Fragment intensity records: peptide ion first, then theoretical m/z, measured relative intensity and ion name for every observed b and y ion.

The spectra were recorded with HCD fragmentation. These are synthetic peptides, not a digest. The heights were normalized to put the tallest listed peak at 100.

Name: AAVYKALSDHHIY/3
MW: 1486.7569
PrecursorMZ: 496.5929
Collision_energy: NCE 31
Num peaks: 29
143.081 100 b2
182.081 65 y1
242.150 27 b3
285.145 10 y4++
295.165 32 y2
342.659 3 y5++
386.175 9 y6++
405.213 3 b4
432.224 30 y3
442.717 3 y7++
478.235 7 y8++
528.777 4 b10++
542.283 56 y9++
569.283 31 y4
597.307 23 b11++
604.345 17 b6
623.814 77 y10++
653.849 5 b12++
673.349 58 y11++
684.310 7 y5
708.867 28 y12++
717.429 3 b7
771.342 23 y6
884.426 17 y7
919.488 3 b9
955.463 40 y8
1056.547 11 b10
1083.558 10 y9
1246.621 2 y10

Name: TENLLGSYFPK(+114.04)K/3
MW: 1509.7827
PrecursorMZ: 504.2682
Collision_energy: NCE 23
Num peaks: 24
231.098 59 b2
243.655 8 y3++
317.190 12 y4++
345.140 21 b3
389.251 3 y2
398.721 10 y5++
442.237 10 y6++
458.225 25 b4
470.748 22 y7++
486.303 100 y3
527.290 34 y8++
571.309 13 b5
583.832 16 y9++
628.330 6 b6
633.372 45 y4
640.854 50 y10++
705.375 5 y11++
715.362 10 b7
796.435 16 y5
878.425 11 b8
883.467 13 y6
940.489 33 y7
1025.494 1 b9
1053.573 13 y8

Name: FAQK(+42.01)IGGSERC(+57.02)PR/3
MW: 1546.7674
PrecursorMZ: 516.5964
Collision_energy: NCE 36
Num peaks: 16
175.119 4 y1
219.113 10 b2
272.172 5 y2
294.655 6 y4++
347.171 3 b3
431.203 5 y7++
432.202 5 y3
459.714 63 y8++
516.256 69 y9++
517.277 5 b4
588.303 3 y4
601.309 78 y10++
665.338 100 y11++
700.857 73 y12++
918.421 3 y8
1031.505 1 y9